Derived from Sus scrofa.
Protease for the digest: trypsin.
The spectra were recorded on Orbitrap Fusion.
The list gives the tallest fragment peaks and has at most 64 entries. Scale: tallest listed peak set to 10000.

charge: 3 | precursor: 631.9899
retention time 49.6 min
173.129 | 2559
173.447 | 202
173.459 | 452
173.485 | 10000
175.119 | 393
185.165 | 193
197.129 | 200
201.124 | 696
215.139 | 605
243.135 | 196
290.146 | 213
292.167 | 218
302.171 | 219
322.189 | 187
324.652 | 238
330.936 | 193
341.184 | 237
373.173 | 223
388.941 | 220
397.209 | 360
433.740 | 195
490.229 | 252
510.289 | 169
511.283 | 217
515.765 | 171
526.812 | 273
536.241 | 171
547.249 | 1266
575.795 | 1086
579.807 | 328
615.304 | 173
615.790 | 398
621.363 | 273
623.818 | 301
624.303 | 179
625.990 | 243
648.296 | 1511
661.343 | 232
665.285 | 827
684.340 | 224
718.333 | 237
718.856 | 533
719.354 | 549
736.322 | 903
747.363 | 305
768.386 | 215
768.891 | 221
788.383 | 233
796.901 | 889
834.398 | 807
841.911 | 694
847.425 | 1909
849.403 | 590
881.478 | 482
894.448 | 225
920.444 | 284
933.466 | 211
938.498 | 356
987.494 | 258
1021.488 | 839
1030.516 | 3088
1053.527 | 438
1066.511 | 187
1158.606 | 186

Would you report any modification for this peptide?
No.

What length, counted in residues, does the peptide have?
Its length is 18 residues.

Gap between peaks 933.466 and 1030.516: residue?
The spacing of 97.050 matches proline (P), whose residue mass is 97.053.

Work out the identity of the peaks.
175.12	y1 +R
290.15	y2 +D
490.23	y4 +AE
547.25	y5 +G
648.30	y6 +T
324.65	y6^2+
747.36	y7 +V
834.40	y8 +S
933.47	y9 +V
1030.52	y10 +P
515.77	y10^2+
1158.61	y11 +K
579.81	y11^2+
661.34	y12^2+ +Y
718.86	y13^2+ +D
768.39	y14^2+ +V
796.90	y15^2+ +G
847.43	y16^2+ +T
201.12	b2 +SL
302.17	b3 +T
788.38	y15-NH3^2+
341.18	b4-H2O
173.13	a2
625.99	precursor-H2O^3+
197.13	int PV
215.14	int LT
292.17	int YK
373.17	int TGVD
719.35	y13^2+ M+1
768.89	y14^2+ M+1

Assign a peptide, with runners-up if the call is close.
SLTGVDYKPVSVTGAEDR
Conf.: high

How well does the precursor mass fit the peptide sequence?
Computed m/z 631.9899, giving -0.1 ppm error.

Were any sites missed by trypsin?
No site was missed.